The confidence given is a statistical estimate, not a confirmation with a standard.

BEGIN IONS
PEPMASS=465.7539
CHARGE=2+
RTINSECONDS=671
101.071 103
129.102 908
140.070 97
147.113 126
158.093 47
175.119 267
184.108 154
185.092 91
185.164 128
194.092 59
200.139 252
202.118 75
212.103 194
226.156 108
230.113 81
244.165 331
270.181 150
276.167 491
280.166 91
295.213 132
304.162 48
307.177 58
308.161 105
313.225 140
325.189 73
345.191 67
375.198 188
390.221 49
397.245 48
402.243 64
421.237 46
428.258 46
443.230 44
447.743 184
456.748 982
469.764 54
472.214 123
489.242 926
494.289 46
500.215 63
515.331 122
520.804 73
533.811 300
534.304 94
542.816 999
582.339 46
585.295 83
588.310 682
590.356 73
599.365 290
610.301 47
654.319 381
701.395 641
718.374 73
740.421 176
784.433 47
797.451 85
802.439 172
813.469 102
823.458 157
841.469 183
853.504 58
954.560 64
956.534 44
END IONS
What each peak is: 175.119 [y1]; 304.162 [y2]; 375.198 [y3]; 489.242 [y4]; 588.310 [y5]; 701.395 [y6]; 802.439 [y7]; 230.113 [b2]; 158.093 [y1-NH3]; 472.214 [y4-NH3]; 784.433 [y7-H2O]; 212.103 [b2-H2O]; 325.189 [b3-H2O]; 101.071 [a1]; 202.118 [a2]; 456.748 [precursor-H2O^2+]
Peptide call: QTLVNAER
Confidence: 0.99
Competing matches: none in contention
PTMs: none
Formula: C38H67N13O14
Theoretical neutral mass: 929.4930 Da
Mass error: +0.2 ppm
Matched intensity: 38%
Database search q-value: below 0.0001
Protein match: DNA mismatch repair protein MutS (mutS, B2UMX9)
Protein's organism: Akkermansia muciniphila
Neutral mass: 929.493 Da

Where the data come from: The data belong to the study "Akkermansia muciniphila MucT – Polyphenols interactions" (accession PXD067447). The material is from Akkermansia muciniphila ATCC BAA-835. Sample conditions: strain: MucT (ATCC BAA-835); material: cells; medium: basal medium; treatment: vehicle control; time: 12 h. The digest was prepared with trypsin. Fragment spectra were generated by HCD and measured on Orbitrap Exploris 480.